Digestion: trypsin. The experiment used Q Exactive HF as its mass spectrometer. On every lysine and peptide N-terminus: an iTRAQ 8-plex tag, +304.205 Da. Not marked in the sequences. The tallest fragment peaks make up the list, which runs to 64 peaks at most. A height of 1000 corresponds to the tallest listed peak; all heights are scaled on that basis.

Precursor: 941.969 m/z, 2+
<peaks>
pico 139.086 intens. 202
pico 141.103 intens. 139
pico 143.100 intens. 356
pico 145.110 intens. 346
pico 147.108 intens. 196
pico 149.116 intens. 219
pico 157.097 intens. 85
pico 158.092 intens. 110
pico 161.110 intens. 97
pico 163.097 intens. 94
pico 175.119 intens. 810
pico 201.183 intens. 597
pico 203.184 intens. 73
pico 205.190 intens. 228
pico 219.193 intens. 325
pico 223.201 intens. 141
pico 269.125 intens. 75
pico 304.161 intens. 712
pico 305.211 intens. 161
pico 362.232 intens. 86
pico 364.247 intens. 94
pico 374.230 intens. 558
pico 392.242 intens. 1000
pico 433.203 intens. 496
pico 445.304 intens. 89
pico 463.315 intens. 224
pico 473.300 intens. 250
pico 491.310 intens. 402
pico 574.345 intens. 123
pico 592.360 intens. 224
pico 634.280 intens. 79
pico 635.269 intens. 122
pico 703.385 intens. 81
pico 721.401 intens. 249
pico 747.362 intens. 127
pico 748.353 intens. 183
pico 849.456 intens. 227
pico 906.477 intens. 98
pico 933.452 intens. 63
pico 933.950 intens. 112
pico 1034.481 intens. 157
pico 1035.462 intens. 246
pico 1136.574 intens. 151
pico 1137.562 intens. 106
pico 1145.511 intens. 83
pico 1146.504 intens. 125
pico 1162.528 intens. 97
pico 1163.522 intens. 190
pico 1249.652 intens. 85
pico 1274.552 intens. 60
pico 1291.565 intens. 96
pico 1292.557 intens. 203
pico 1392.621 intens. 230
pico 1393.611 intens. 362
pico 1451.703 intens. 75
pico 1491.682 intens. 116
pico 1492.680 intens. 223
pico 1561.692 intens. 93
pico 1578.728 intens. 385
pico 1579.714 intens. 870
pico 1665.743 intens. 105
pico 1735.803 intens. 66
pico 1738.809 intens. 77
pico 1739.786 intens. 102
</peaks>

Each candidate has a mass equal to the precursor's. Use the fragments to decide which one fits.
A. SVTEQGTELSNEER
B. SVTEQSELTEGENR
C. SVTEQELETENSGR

Pick A, SVTEQGTELSNEER.

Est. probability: 99%
Identified fragments:
- y1-NH3, 158.09
- y1, 175.12
- y2, 304.16
- whole tag, 305.21
- a1, 364.25
- b1, 392.24
- y3, 433.20
- a2, 463.32
- b2-H2O, 473.30
- b2, 491.31
- b3-H2O, 574.35
- b3, 592.36
- y5, 634.28
- b4-H2O, 703.39
- b4, 721.40
- y6, 747.36
- b5, 849.46
- b6, 906.48
- parent-NH3^2, 933.45
- parent-NH3^2 isotope, 933.95
- y9, 1034.48
- b8, 1136.57
- y10-NH3, 1145.51
- y10, 1162.53
- b9, 1249.65
- y11-NH3, 1274.55
- y11, 1291.57
- y12, 1392.62
- y13, 1491.68